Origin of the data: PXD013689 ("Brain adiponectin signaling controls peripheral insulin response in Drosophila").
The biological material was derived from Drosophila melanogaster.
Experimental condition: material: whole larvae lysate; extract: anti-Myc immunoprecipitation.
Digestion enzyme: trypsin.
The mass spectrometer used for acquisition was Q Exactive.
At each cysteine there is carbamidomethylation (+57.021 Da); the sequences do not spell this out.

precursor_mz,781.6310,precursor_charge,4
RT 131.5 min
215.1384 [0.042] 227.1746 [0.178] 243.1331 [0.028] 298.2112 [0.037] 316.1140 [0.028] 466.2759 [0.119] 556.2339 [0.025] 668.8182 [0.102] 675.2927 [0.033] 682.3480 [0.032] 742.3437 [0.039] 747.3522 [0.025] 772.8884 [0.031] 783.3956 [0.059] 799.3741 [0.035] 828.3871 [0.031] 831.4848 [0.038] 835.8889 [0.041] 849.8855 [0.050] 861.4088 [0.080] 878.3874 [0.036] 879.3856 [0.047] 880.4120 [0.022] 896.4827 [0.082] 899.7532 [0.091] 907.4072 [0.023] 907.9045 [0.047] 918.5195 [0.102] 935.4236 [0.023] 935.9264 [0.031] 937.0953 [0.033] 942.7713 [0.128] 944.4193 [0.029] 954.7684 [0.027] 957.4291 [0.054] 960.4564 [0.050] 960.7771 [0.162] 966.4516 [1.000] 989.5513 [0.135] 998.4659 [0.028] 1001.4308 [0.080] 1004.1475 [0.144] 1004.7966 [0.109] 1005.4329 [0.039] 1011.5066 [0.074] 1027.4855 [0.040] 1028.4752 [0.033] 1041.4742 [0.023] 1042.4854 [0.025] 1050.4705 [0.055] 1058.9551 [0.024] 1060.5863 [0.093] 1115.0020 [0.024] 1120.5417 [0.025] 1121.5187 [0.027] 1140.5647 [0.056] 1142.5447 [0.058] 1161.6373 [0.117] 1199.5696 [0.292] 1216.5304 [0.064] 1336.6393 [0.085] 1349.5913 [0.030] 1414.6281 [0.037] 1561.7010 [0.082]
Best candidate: LIAEDVQDRNVLCNFHGMDLTTDKYR - secure
PTMs: only the fixed ones
Monoisotopic mass: 3122.4914 Da
Error: +1.1 ppm
Cleavages seen: 20 of 25
Protein: Small ribosomal subunit protein eS1 (RpS3A, P55830)
Observed mass: 3122.495 Da
Matched peaks: 215.14 (internal LT), 227.17 (b_2), 298.21 (b_3), 316.11 (internal AED), 466.28 (y_3), 668.82 (y_11++), 682.35 (y_5), 742.34 (y_12++), 747.35 (y_18+++), 783.40 (y_6), 799.37 (y_13++), 828.39 (y_20+++), 861.41 (y_21+++), 879.39 (y_14++), 896.48 (y_7), 899.75 (y_22+++), 935.93 (y_15++), 942.77 (y_23+++), 966.45 (y_24+++), 1004.15 (y_25+++), 1011.51 (y_8), 1042.49 (y_17++), 1120.54 (y_18++), 1142.54 (y_9), 1199.57 (y_10), 1336.64 (y_11)